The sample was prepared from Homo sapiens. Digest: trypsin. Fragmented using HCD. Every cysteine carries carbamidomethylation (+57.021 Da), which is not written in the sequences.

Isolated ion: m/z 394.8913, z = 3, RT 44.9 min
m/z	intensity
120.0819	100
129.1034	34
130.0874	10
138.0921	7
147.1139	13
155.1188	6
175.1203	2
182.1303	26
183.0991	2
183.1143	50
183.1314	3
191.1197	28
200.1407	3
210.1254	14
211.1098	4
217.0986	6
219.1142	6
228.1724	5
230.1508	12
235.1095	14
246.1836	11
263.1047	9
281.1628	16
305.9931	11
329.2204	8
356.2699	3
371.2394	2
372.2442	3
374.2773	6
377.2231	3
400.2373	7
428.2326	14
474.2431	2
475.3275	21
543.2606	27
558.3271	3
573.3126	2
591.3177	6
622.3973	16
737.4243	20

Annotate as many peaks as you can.
ion	m/z
y1 +K	147.11
y2 +V	246.18
y3 +K	374.28
y4 +T	475.33
y5 +F	622.40
y6 +D	737.42
y1-H2O	129.10
y1-NH3	130.09
y2-H2O	228.17
y3-H2O	356.27
b2-H2O	210.13
b2-NH3	211.11
b3-H2O	281.16
b4-H2O	428.23
b5-H2O	543.26
a2	200.14
internal AF-CO	191.12
internal AF	219.11
internal TK	230.15
internal FD-CO	235.11
internal FD	263.10
internal TKV	329.22
internal FTK	377.22
imm(F)	120.08

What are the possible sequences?
QVAFDFTKVK, 99%

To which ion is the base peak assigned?
The ion imm(F) gives the peak at m/z 120.0819; it corresponds to the immonium ion of phenylalanine.

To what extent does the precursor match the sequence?
Computed m/z 394.8888, giving +6.4 ppm error.